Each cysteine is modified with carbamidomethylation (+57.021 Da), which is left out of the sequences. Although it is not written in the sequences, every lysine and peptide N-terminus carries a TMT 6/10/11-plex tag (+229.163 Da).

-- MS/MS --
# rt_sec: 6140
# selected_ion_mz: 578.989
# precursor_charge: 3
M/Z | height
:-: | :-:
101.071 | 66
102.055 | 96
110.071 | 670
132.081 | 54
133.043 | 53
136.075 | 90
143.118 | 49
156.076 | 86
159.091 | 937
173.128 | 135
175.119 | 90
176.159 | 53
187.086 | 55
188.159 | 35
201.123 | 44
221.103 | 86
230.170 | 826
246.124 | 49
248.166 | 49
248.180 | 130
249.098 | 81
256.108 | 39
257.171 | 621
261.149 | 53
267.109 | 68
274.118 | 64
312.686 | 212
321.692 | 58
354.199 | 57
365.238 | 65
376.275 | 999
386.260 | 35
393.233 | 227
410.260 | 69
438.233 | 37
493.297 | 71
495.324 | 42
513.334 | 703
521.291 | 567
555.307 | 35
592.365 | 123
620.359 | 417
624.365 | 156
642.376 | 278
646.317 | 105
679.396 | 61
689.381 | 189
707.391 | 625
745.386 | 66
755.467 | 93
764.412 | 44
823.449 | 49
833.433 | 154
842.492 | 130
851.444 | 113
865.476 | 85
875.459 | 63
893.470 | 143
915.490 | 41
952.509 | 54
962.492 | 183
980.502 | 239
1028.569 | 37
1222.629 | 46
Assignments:
y1+ 376.275
y2+ 513.334
y2++ 257.171
y3+ 642.376
y3++ 321.692
y4+ 755.467
y5+ 842.492
y6+ 1028.569
b1+ 393.233
b2+ 521.291
b3+ 620.359
b4+ 707.391
b5+ 893.470
b6+ 980.502
b8+ 1222.629
y2-H2O+ 495.324
y3-H2O+ 624.365
y3-H2O++ 312.686
b4-H2O+ 689.381
b5-H2O+ 875.459
b6-H2O+ 962.492
a1+ 365.238
a2+ 493.297
a3+ 592.365
a4+ 679.396
a5+ 865.476
a6+ 952.509
SL-CO internal 173.128
SL internal 201.123
SW-CO internal 246.124
EH-H2O internal 249.098
SW-H2O internal 256.108
EH internal 267.109
SW internal 274.118
imm. Q 101.071
imm. E 102.055
imm. H 110.071
imm. Y 136.075
imm. W 159.091
whole tag 230.170
ID: YQVSWSLEHK
ID confidence: almost certain
Modifications: only the fixed ones
Monoisotopic mass: 1733.9507 Da
Cleavages seen: 9 of 9
Protein: Translocon-associated protein subunit delta (Ssr4, Q62186)
Taxon: Mus musculus

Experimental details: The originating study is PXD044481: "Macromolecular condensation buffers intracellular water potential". Organism: Mus musculus. Protease for the digest: trypsin. Instrument used: Q Exactive. Fragmentation used: HCD.